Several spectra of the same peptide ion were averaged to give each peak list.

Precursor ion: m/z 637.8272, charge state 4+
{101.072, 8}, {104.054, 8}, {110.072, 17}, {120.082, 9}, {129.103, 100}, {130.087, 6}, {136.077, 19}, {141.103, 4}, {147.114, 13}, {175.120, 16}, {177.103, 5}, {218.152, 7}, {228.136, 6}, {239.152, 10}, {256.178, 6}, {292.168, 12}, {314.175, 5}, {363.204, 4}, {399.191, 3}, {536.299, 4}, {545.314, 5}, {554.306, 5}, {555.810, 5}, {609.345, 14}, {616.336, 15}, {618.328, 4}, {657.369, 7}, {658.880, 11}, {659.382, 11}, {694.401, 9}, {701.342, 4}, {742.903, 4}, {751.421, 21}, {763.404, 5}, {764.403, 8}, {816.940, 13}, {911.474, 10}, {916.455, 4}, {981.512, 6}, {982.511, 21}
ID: VRPNSM[Oxidation]SQMNAVQLYRPSVAQR (almost certain)
Modified residues: oxidation on M6; Molecular formula: C106H178N36O33S2; Backbone bonds with an ion: 11 of 21; Order not fixed by the main ion series: V1-R2, P3-S5, S7-Q8, L14-R16, P17-Q21
Labelled peaks: 175.120 is y1, 657.369 is y6, 545.314 is y9^2, 609.345 is y10^2, 658.880 is y11^2, 694.401 is y12^2, 751.421 is y13^2, 816.940 is y14^2, 256.178 is b2, 554.306 is b5, 701.342 is b6, 742.903 is y13-NH3^2, 239.152 is b2-NH3, 120.082 is b2-NH3^2, 536.299 is b5-H2O, 101.072 is Imm-Q, 104.054 is Imm-M, 136.077 is Imm-Y, 659.382 is y11^2+i

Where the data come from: Organism of origin: Escherichia coli. Fragmentation used: HCD.